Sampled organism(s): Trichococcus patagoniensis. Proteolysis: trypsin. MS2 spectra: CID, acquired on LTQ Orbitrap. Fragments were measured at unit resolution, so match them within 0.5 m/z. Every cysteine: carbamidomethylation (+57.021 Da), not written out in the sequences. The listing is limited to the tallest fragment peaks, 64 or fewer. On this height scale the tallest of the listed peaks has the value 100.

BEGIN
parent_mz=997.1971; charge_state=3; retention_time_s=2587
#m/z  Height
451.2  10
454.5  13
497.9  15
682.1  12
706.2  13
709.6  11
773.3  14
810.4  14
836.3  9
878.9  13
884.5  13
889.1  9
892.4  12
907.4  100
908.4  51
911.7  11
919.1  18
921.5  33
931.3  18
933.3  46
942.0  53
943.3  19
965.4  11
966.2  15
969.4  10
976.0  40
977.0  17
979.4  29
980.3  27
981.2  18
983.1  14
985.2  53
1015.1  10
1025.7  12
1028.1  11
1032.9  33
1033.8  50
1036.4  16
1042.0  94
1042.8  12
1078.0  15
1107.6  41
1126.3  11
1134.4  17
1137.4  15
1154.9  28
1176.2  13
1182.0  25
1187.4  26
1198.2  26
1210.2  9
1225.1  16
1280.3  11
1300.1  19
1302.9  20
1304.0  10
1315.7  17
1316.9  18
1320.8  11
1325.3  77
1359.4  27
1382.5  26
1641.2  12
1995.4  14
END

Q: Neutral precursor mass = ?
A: That works out to 2988.569 Da: (m/z − 1.00728) × 3.

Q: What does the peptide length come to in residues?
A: Residues: 27.

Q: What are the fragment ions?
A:
y8 810.4
y9++ 454.5
y10++ 497.9
y11 1107.6
y19++ 1036.4
y21++ 1182.0
y24++ 1325.3
y25+++ 921.5
b14++ 836.3
b15++ 892.4
b16++ 942.0
b18++ 1042.0
b21++ 1154.9
b22++ 1198.2
b18-H2O++ 1032.9
y9 or y17++ 907.4

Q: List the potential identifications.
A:
#1 NLITGEQYEESYDKLVLSPGASPILPR [98%]

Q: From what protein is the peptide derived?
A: NADPH-dependent 2,4-dienoyl-CoA reductase/sulfur reductase-like enzyme (C8U37_10848, A0A2T5IKY5), residues 96 to 122.

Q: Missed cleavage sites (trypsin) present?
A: 1; cleavage was missed after K14.

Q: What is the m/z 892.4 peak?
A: The peak at m/z 892.4 comes from b15++, that is, the first 15 residues (NLITGEQYEESYDKL), charge 2+.